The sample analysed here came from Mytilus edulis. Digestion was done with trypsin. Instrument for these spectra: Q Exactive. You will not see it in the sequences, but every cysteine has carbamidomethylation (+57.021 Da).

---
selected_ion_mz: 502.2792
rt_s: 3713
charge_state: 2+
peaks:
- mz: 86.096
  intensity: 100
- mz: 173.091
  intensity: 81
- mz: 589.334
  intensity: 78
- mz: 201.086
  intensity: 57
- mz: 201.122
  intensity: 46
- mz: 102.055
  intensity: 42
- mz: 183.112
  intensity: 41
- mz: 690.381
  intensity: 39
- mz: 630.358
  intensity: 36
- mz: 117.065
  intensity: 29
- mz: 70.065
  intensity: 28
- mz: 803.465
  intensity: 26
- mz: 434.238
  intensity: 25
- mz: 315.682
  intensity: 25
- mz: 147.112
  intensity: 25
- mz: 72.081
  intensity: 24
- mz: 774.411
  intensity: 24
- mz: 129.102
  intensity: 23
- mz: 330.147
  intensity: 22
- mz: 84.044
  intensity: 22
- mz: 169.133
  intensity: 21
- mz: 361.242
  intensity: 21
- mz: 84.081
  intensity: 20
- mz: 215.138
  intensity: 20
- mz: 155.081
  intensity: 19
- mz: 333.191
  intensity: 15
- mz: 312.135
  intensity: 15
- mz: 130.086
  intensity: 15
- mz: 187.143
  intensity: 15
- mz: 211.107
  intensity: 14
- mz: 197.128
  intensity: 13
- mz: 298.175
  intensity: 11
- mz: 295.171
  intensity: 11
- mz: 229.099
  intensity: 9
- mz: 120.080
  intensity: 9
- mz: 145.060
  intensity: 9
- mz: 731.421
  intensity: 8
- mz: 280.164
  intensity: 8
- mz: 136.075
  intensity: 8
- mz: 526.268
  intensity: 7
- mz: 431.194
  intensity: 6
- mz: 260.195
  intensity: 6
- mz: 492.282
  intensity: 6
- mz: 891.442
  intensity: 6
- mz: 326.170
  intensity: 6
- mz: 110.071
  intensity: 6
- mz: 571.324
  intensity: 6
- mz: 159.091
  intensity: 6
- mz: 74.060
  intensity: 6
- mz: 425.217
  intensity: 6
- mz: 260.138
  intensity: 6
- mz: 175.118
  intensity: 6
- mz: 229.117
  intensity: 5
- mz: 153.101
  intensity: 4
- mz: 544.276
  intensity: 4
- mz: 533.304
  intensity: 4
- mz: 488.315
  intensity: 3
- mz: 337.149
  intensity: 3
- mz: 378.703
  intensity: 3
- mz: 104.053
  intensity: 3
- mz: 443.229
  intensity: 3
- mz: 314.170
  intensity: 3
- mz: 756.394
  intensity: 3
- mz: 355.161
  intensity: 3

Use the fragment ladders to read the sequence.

The uncharged mass of the precursor at m/z 502.2792 (2+) is 1002.544 Da.

With water plus a proton (19.018) as the starting point, the y ladder from the C-terminus reads:
y1 147.112: +128.094 = K
y2 260.195: +113.083 = L/I
y3 361.242: +101.047 = T
y4 492.282: +131.040 = M
y5 589.334: +97.052 = P
y6 690.381: +101.047 = T
y7 803.465: +113.084 = L/I
Delta mass, final y ion to intact peptide (MH+): 200.09 = a gap (could be A + E, in either order)

b series, N-terminal end first, starting from the mass of a proton (1.007):
b2 201.086: +200.079 = a gap (could be A + E, in either order)
b3 314.170: +113.084 = L/I

Combined: [200.079 Da]LTPMTLK. These steps give only the mass of each gap. Leu and Ile weigh the same, so both are written L.

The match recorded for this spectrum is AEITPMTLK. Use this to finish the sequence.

200.079: AE, 200.080 by calculation
Its calculated mass is 1002.542 Da, and the precursor gives 1002.544.

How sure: 0.99
Ion assignments: immonium P (70.07) | immonium T (74.06) | immonium E-18 (84.04) | immonium K-17 (84.08) | immonium L/I (86.10) | immonium E (102.06) | immonium M (104.05) | y(1)-18 (129.10) | y(1)-17 (130.09) | y(1) (147.11) | a(2) (173.09) | int. IT-28 (187.14) | int. IT-18 (197.13) | b(2) (201.09) | int. IT (215.14) | int. PM (229.10) | y(2) (260.20) | y(5)^2 (295.17) | int. TPM-18 (312.14) | b(3) (314.17) | int. TPM (330.15) | y(3) (361.24) | int. TPMT (431.19) | int. ITPM (443.23) | y(4) (492.28) | y(5)-18 (571.32) | y(5) (589.33) | y(6) (690.38) | y(7) (803.47)